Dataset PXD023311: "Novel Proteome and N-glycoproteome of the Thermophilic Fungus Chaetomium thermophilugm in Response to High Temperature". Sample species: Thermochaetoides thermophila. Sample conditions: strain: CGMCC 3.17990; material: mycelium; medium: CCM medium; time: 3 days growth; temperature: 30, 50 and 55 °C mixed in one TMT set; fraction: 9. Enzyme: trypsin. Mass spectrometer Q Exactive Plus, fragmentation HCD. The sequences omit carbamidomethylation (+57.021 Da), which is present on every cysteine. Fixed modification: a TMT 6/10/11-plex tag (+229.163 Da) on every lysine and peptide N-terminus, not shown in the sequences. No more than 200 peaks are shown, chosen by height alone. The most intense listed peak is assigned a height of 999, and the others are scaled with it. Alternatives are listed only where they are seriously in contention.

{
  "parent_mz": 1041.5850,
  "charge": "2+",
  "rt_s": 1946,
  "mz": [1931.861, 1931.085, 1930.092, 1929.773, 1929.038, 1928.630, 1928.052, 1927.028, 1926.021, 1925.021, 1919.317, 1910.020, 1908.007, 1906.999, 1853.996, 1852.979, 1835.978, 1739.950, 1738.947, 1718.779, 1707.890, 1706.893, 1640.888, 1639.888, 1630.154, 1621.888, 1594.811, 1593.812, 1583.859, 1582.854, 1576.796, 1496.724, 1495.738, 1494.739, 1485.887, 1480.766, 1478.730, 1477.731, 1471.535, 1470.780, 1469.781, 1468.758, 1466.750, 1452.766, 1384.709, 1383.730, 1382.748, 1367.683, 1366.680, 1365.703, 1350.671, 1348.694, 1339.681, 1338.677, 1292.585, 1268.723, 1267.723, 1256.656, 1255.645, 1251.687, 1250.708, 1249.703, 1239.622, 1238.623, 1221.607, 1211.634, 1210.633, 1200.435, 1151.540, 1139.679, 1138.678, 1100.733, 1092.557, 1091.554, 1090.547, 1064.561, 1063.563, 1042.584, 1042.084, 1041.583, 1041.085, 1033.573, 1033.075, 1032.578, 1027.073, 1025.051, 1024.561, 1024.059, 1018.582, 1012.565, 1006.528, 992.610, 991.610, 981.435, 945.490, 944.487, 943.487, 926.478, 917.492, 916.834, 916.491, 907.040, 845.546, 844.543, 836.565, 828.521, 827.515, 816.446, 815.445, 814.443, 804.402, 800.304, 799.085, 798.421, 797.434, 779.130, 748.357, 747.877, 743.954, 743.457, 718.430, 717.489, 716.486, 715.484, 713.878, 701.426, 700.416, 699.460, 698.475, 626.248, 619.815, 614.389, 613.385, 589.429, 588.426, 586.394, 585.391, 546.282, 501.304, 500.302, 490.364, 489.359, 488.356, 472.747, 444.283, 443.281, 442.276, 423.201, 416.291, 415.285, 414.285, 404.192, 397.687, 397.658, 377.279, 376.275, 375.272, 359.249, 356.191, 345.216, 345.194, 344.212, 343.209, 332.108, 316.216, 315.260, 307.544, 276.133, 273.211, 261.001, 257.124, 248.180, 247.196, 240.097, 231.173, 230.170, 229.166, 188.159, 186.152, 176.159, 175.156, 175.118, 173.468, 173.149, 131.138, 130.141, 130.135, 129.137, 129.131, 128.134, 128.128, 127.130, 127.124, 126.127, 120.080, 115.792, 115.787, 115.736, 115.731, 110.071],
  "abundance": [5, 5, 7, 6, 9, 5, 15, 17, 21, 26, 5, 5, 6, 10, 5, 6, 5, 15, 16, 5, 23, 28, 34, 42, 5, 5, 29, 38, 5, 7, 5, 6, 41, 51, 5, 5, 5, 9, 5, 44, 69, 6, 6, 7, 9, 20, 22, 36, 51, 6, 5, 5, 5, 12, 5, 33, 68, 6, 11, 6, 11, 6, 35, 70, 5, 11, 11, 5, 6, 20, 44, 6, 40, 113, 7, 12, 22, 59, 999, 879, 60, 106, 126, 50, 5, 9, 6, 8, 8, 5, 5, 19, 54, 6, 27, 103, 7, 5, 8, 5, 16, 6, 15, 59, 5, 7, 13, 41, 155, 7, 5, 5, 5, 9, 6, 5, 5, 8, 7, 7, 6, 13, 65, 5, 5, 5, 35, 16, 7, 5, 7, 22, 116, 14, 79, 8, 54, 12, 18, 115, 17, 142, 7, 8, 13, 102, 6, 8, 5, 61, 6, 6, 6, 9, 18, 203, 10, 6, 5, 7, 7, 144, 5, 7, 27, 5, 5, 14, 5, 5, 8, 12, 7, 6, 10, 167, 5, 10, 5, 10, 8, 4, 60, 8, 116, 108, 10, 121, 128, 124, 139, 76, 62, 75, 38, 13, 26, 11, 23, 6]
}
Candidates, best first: {"NVGISDEFFQQVIK": "99%"}
Mods: only the fixed ones | Theoretical neutral mass: 2081.1563 Da | Error: -0.4 ppm | Share of listed intensity explained: 88% | Bonds covered: 13 of 13 | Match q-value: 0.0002 | Precursor neutral mass: 2081.155 Da | Order not shown by the fragments: none
Peak labels: 120.08 imm(F) | 126.13 reporter | 127.12 reporter | 127.13 reporter | 128.13 reporter | 128.13 reporter | 129.13 reporter | 129.14 reporter | 130.14 reporter | 130.14 reporter | 131.14 reporter | 230.17 cleaved tag | 231.17 cleaved tag 13C | 257.12 internal QQ | 276.13 internal FQ | 316.22 a(1) | 332.11 internal SDE | 344.21 b(1) | 345.22 b(1) 13C | 356.19 internal QQV | 359.25 y(1)-17 | 376.28 y(1) | 377.28 y(1) 13C | 404.19 internal FQQ | 415.29 a(2) | 416.29 a(2) 13C | 423.20 internal FFQ | 443.28 b(2) | 444.28 b(2) 13C | 489.36 y(2) | 490.36 y(2) 13C | 500.30 b(3) | 501.30 b(3) 13C | 585.39 a(4) | 586.39 a(4) 13C | 588.43 y(3) | 589.43 y(3) 13C | 613.39 b(4) | 614.39 b(4) 13C | 698.48 y(4)-18 | 699.46 y(4)-17 | 700.42 b(5) | 701.43 b(5) 13C | 716.49 y(4) | 717.49 y(4) 13C | 797.43 b(6)-18 | 798.42 b(6)-17 | 815.45 b(6) | 816.45 b(6) 13C | 827.52 y(5)-17 | 828.52 y(5)-17 13C | 844.54 y(5) | 845.55 y(5) 13C | 916.49 a(7) | 917.49 a(7) 13C | 926.48 b(7)-18 | 944.49 b(7) | 945.49 b(7) 13C | 991.61 y(6) | 992.61 y(6) 13C | 1032.58 prec-18^2 | 1033.08 prec-17^2 | 1033.57 prec-17^2 13C | 1041.58 prec^2 | 1042.08 prec^2 13C | 1042.58 prec^2 13C2 | 1063.56 a(8) | 1064.56 a(8) 13C | 1091.55 b(8) | 1092.56 b(8) 13C | 1138.68 y(7) | 1139.68 y(7) 13C | 1210.63 a(9) | 1211.63 a(9) 13C | 1238.62 b(9) | 1239.62 b(9) 13C | 1249.70 y(8)-18 | 1267.72 y(8) | 1268.72 y(8) 13C | 1338.68 a(10) | 1339.68 a(10) 13C | 1366.68 b(10) | 1367.68 b(10) 13C | 1382.75 y(9) | 1452.77 y(10)-17 | 1466.75 a(11) | 1469.78 y(10) | 1470.78 y(10) 13C | 1494.74 b(11) | 1495.74 b(11) 13C | 1582.85 y(11) | 1583.86 y(11) 13C | 1593.81 b(12) | 1594.81 b(12) 13C | 1621.89 y(12)-18 | 1639.89 y(12) | 1640.89 y(12) 13C | 1706.89 b(13) | 1707.89 b(13) 13C | 1738.95 y(13) | 1739.95 y(13) 13C